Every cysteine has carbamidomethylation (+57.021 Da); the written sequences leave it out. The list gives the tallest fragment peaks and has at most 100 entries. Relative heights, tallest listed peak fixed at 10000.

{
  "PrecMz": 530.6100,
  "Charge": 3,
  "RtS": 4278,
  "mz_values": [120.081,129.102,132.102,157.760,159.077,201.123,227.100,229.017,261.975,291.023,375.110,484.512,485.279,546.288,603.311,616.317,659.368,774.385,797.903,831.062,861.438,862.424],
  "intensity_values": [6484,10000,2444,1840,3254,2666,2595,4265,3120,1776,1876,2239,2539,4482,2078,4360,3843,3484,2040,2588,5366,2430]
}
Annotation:
m/z 120.081: b2-H2O++
m/z 132.102: y1
m/z 201.123: int. IS
m/z 485.279: b4
m/z 546.288: y4
m/z 616.317: b5
m/z 659.368: y5
m/z 774.385: y6
m/z 861.438: y7
Candidates:
1) KQEVMISDLEERL (secure)
Modifications: none
Error: -3.1 ppm
Matched intensity: 47%
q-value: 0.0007
Source protein: Myosin-10 (MYH10, P35580)
Location: 1031-1043
Protein's organism: Homo sapiens
Measured neutral mass: 1588.808 Da

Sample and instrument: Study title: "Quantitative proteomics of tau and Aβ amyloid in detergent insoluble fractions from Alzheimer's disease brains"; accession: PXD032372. The sample was taken from Homo sapiens. Experimental condition: material: frontal cortex; clinical group: Alzheimer's disease. The proteins were cleaved with Lys-N. Spectra were acquired by HCD fragmentation; the instrument was Orbitrap Eclipse.